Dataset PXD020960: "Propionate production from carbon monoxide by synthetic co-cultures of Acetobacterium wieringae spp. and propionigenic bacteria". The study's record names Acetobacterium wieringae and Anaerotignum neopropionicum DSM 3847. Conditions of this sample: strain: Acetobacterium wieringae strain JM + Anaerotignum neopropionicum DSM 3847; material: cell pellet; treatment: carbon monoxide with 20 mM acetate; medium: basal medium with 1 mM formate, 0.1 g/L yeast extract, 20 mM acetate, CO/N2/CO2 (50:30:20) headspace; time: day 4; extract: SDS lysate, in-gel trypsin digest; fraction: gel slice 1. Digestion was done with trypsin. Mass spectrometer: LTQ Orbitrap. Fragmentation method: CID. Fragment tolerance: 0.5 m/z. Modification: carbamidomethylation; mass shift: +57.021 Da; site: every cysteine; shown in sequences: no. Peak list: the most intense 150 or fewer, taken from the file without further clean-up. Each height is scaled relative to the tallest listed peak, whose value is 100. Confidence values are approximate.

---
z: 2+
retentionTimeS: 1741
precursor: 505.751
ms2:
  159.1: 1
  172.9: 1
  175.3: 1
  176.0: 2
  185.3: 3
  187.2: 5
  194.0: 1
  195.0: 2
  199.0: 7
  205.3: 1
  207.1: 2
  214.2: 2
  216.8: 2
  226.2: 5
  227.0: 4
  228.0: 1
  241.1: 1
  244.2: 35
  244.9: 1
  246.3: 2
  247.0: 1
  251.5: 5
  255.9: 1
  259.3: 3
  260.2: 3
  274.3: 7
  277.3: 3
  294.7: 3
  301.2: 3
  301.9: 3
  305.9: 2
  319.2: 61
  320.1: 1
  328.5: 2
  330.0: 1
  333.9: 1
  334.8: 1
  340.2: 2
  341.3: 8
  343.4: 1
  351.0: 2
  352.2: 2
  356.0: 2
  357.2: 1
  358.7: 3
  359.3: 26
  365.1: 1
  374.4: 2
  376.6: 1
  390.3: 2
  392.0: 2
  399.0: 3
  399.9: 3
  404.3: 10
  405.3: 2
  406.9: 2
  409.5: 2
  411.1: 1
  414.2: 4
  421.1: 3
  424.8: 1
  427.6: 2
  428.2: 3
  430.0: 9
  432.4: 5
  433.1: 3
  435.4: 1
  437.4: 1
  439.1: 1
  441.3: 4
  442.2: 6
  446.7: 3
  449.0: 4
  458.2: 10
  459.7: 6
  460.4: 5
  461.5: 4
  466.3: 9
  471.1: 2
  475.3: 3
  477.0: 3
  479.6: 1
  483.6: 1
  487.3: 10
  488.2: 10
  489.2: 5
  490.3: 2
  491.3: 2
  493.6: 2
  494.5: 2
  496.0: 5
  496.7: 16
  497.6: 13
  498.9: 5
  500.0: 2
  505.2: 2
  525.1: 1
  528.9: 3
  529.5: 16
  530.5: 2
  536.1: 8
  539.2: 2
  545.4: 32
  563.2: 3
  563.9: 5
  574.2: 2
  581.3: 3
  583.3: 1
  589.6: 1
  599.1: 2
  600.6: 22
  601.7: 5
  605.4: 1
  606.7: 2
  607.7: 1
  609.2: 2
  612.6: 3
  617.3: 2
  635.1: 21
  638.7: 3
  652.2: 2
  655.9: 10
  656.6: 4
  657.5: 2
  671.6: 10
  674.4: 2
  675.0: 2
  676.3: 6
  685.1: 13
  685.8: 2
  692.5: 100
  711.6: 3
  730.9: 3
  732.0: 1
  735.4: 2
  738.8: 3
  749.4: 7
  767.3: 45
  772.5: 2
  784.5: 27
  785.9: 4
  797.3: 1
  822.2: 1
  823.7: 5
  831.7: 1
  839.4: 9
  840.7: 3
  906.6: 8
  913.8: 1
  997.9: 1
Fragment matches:
244.2	y2
301.2	b3-18
319.2	b3
341.3	y3-18
359.3	y3
441.3	y4-17
458.2	y4
466.3	b4
496.7	precursor-18^2
545.4	y5
674.4	y6-18
692.5	y6
749.4	b7-18
767.3	b7
839.4	y7
Proposed peptide: NGFFSVDPK - confident, 99%
Modified residues: none
Share of listed intensity explained: 43%
Backbone bonds with an ion: 6 of 8
Neutral mass: 1009.487 Da